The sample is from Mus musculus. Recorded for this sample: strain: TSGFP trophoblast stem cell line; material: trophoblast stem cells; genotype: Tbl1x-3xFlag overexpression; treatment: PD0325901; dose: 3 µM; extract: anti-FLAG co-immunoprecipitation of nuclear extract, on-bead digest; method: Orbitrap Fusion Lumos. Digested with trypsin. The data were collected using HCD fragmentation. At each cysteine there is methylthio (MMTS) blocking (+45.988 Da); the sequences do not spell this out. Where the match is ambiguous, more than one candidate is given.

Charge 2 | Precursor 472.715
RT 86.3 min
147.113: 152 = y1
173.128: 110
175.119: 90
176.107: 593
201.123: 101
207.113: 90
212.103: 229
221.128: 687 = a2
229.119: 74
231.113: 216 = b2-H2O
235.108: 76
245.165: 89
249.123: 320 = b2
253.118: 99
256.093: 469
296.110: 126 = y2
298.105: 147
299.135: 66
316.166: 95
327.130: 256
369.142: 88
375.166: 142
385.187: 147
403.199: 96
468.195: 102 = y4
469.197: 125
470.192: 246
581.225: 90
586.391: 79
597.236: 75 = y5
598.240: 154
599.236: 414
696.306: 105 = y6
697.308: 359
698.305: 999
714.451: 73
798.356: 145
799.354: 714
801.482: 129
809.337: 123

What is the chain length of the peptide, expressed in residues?
Residues: 8.

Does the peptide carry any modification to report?
Modifications to report: none.

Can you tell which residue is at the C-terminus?
Lysine, written K.

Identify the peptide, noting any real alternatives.
FTVETACK (prob. 0.99)

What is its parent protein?
DNA topoisomerase 2-beta (Top2b, Q64511), residues 186 to 193.